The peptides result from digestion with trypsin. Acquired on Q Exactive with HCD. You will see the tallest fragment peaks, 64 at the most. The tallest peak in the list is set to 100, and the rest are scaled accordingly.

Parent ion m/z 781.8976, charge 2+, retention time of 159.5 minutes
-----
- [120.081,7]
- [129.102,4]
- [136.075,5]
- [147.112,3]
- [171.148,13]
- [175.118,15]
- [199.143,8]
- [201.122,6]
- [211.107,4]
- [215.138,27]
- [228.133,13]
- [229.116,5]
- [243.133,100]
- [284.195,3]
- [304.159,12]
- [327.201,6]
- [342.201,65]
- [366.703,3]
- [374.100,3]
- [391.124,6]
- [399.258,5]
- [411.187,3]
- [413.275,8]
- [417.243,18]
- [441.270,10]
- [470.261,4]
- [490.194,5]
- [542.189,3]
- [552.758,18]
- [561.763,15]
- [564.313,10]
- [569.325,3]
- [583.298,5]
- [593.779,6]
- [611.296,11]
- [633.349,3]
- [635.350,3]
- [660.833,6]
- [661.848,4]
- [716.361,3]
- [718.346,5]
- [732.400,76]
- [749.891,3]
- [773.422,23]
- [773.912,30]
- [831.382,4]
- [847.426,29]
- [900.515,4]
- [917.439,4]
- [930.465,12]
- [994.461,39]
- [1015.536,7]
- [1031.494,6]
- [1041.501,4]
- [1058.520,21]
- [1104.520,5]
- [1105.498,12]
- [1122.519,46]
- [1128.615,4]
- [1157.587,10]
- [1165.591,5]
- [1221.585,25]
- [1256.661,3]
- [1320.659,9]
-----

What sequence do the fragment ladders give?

Charge 2+ and m/z 781.8976 put the neutral mass of the precursor at 1561.781 Da.

Starting from water plus a proton (19.018), the y series reads from the C-terminus:
y1 175.118: +156.100 = R
y2 304.159: +129.041 = E
y3 417.243: +113.084 = L/I
y4 564.313: +147.070 = F
y5 635.350: +71.037 = A
y6 732.400: +97.050 = P
y7 847.426: +115.026 = D
y8 994.461: +147.035 = M(+15.99)
y9 1122.519: +128.058 = Q
y10 1221.585: +99.066 = V
y11 1320.659: +99.074 = V
Subtract the last y ion from the whole peptide (MH+): 242.13 = a gap (could be E + L/I, or K + N, in either order)

Reading from the N-terminal end, the b series starts at a proton (1.007):
b2 243.133: +242.126 = a gap (could be E + L/I, or K + N, in either order)
b3 342.201: +99.068 = V
b4 441.270: +99.069 = V
b5 569.325: +128.055 = Q
b6 716.361: +147.036 = M(+15.99)
b7 831.382: +115.021 = D

Reading, N- to C-terminus: <gap 242.126>VVQM[+15.9949]DPAFLER (unresolved stretches are given as masses). Any L could be I.

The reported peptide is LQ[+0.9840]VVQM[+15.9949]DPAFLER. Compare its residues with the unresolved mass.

- LQ[+0.9840]: calculated 242.127, observed 242.126
Total: 1561.781 Da calculated, 1561.781 Da from the precursor.

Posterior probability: 99%
Identified fragments: F immonium = 120.081, VV-CO internal = 171.148, y1+ = 175.118, VV internal = 199.143, Q[+0.9840]V-CO internal = 201.122, a2+ = 215.138, VQ internal = 228.133, Q[+0.9840]V internal = 229.116, b2+ = 243.133, y2+ = 304.159, VVQ internal = 327.201, b3+ = 342.201, y6++ = 366.703, QM[+15.9949]D internal = 391.124, a4+ = 413.275, y3+ = 417.243, b4+ = 441.270, VQM[+15.9949]D internal = 490.194, y9-H2O++ = 552.758, y9++ = 561.763, y4+ = 564.313, b5+ = 569.325, y10++ = 611.296, y5+ = 635.350, y11++ = 660.833, b6+ = 716.361, y6+ = 732.400, parent-CH4SO++ = 749.891, b7+ = 831.382, y7+ = 847.426, y8-CH4SO+ = 930.465, y8+ = 994.461, y9-CH4SO+ = 1058.520, y9-NH3+ = 1105.498, y9+ = 1122.519, y10-CH4SO+ = 1157.587, y10+ = 1221.585, y11-CH4SO+ = 1256.661, y11+ = 1320.659